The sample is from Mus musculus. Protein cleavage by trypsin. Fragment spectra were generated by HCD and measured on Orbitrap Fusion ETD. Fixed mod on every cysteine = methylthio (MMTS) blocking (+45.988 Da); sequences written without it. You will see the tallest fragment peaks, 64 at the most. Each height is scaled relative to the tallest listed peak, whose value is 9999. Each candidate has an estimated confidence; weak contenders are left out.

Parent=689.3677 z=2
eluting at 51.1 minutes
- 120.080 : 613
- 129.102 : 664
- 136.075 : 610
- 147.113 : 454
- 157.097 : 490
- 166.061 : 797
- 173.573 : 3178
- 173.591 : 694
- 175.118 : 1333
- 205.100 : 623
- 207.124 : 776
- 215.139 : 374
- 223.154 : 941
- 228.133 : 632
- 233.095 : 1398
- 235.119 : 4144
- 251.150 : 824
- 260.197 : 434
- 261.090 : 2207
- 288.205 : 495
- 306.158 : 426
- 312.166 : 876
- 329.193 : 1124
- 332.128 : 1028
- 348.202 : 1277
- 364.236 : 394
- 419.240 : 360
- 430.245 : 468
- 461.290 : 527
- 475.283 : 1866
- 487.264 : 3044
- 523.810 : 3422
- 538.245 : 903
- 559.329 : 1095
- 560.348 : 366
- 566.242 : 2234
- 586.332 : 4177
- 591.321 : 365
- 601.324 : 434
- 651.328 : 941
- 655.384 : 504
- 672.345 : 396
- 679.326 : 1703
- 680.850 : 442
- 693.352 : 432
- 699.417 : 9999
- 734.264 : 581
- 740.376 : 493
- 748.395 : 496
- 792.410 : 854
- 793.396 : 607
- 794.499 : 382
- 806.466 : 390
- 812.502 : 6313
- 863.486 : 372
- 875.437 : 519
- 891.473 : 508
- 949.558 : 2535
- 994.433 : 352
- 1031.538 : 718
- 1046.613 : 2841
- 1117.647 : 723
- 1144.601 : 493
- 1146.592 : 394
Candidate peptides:
1. [+42.0106]-M[+15.9949]AALRALRCLR (0.99)
Explained intensity: 25%
Cleavages seen: 6 of 10
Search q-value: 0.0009
From protein: NADH dehydrogenase [ubiquinone] iron-sulfur protein 2, mitochondrial (Ndufs2, Q91WD5)
Residues: 1-11
Stretches of unproven order: M1-A2, L4-R5, L7-C9
Annotation:
- 120.080 : 613 (?)
- 129.102 : 664 (?)
- 136.075 : 610 (?)
- 147.113 : 454 (?)
- 157.097 : 490 (?)
- 166.061 : 797 (?)
- 173.573 : 3178 (?)
- 173.591 : 694 (?)
- 175.118 : 1333 (y1)
- 205.100 : 623 (?)
- 207.124 : 776 (?)
- 215.139 : 374 (?)
- 223.154 : 941 (?)
- 228.133 : 632 (?)
- 233.095 : 1398 (a2)
- 235.119 : 4144 (?)
- 251.150 : 824 (?)
- 260.197 : 434 (?)
- 261.090 : 2207 (b2)
- 288.205 : 495 (y2)
- 306.158 : 426 (?)
- 312.166 : 876 (?)
- 329.193 : 1124 (?)
- 332.128 : 1028 (b3)
- 348.202 : 1277 (?)
- 364.236 : 394 (?)
- 419.240 : 360 (?)
- 430.245 : 468 (?)
- 461.290 : 527 (?)
- 475.283 : 1866 (?)
- 487.264 : 3044 (?)
- 523.810 : 3422 (y8^2+)
- 538.245 : 903 (?)
- 559.329 : 1095 (y9^2+)
- 560.348 : 366 (?)
- 566.242 : 2234 (?)
- 586.332 : 4177 (y10-17^2+)
- 591.321 : 365 (?)
- 601.324 : 434 (b5)
- 651.328 : 941 (?)
- 655.384 : 504 (?)
- 672.345 : 396 (b6)
- 679.326 : 1703 (?)
- 680.850 : 442 (parent-17^2+)
- 693.352 : 432 (?)
- 699.417 : 9999 (?)
- 734.264 : 581 (?)
- 740.376 : 493 (?)
- 748.395 : 496 (?)
- 792.410 : 854 (?)
- 793.396 : 607 (?)
- 794.499 : 382 (?)
- 806.466 : 390 (?)
- 812.502 : 6313 (?)
- 863.486 : 372 (?)
- 875.437 : 519 (?)
- 891.473 : 508 (?)
- 949.558 : 2535 (?)
- 994.433 : 352 (?)
- 1031.538 : 718 (?)
- 1046.613 : 2841 (y8)
- 1117.647 : 723 (y9)
- 1144.601 : 493 (?)
- 1146.592 : 394 (?)